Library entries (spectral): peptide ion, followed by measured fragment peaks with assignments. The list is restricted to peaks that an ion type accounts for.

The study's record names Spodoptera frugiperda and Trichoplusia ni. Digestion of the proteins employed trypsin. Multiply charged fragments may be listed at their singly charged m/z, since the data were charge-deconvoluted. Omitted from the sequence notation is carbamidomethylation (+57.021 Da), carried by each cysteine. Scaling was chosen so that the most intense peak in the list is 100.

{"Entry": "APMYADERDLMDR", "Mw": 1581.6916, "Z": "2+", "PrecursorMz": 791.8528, "peakList": [[141.102, 1, "a2"], [169.097, 1, "b2"], [175.119, 9, "y1"], [467.724, 3, "y7²⁺"], [534.274, 6, "y4"], [649.286, 2, "y5"], [934.427, 1, "b8"], [1032.449, 2, "y8-NH3"], [1049.440, 3, "b9"], [1266.540, 3, "y10-NH3"], [1397.580, 2, "y11-NH3"], [1408.573, 6, "b12"], [1511.664, 3, "y12"], [1582.700, 100, "parent"]]}
Match confidence: 99%

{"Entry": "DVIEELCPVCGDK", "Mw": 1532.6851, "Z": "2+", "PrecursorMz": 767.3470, "peakList": [[187.108, 40, "a2"], [215.103, 46, "b2"], [328.187, 20, "b3"], [354.169, 7, "int IEE-H2O"], [372.177, 20, "int IEE"], [457.232, 16, "b4"], [479.192, 46, "y4"], [586.277, 7, "b5"], [675.313, 100, "y6"], [818.322, 7, "y7-NH3"], [835.344, 69, "y7"], [1059.457, 7, "y9-H2O"], [1206.515, 64, "y10"], [1319.588, 7, "y11"]]}
Match confidence: 99%